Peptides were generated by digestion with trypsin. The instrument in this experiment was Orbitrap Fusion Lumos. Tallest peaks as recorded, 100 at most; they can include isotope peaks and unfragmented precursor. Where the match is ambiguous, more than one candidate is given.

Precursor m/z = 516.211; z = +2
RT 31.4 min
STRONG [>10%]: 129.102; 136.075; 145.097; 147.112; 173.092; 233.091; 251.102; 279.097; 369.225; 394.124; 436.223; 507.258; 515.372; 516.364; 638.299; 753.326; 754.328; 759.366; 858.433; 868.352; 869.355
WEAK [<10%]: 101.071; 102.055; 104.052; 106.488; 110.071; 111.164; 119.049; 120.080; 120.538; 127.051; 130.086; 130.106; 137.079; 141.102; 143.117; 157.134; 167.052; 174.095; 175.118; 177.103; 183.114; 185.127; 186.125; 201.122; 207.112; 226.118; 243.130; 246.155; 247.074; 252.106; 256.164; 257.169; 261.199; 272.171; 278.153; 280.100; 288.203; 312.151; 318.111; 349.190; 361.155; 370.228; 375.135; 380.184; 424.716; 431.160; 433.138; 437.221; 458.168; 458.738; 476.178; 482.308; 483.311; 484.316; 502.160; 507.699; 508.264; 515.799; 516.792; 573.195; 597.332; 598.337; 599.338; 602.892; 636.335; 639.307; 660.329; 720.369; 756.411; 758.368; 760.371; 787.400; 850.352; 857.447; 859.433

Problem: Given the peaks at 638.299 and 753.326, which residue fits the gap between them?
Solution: The residue mass of aspartate (D) is 115.027, which matches the gap of 115.027.

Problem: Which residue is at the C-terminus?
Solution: That is lysine (K).

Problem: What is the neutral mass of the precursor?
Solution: Neutral mass: 1030.407 Da; formula: (m/z − 1.00728) × 2.

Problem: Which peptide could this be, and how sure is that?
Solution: YDDMASAMK
Probability: 99%

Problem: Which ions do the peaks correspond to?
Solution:
- 104.05: imm(M)
- 129.10: y1-H2O
- 130.09: y1-NH3
- 130.11: y1-H2O 13C
- 136.08: imm(Y)
- 137.08: imm(Y) 13C
- 147.11: y1
- 247.07: int(DM)
- 251.10: a2
- 252.11: a2 13C
- 278.15: y2
- 279.10: b2
- 280.10: b2 13C
- 318.11: int(DMA)
- 349.19: y3
- 361.16: int(MASA)
- 394.12: b3
- 433.14: int(DDMA)
- 436.22: y4
- 507.26: y5
- 507.70: precursor-NH3^2
- 508.26: y5 13C
- 638.30: y6
- 639.31: y6 13C
- 753.33: y7
- 754.33: y7 13C
- 868.35: y8
- 869.36: y8 13C